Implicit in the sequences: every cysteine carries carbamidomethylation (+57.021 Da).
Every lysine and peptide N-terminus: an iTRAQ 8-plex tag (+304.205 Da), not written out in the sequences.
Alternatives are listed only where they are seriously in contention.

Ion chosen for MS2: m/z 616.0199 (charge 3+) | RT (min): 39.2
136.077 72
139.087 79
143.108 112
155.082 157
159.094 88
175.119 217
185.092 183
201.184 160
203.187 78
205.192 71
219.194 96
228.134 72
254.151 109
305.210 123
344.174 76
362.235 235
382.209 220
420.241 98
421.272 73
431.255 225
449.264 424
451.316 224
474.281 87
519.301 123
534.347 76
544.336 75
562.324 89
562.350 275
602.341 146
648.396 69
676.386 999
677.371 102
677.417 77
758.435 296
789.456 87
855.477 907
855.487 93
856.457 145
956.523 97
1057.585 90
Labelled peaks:
175.119	y1
474.281	y3
602.341	y4
758.435	y6
855.487	y7
956.523	y8
1057.585	y9
362.235	b1
449.264	b2
562.350	b3
676.386	b4
344.174	y2-NH3
431.255	b2-H2O
544.336	b3-H2O
421.272	a2
534.347	a3
648.396	a4
155.082	int PG
228.134	int LN
254.151	int PGV
382.209	int PGVQ
159.094	Imm-W
Candidate sequences:
- GSLNITTPGVQIWR - 99%
Modifications: only the fixed ones
Molecular formula: C76[13C]7H136N23[15N]O23
Error: -2.0 ppm
Matched intensity: 60%
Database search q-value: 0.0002
From protein: Villin-1 (VIL1, A0ABI7YPH3)
Position in protein: 10-23
Protein's organism: Felis catus
Measured neutral mass: 1845.038 Da
Order taken from the database: G9-V10, I12-W13

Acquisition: Derived from Felis catus. Sample details: time: 7 days post-infection. Protease used: trypsin. Instrument = TripleTOF 5600.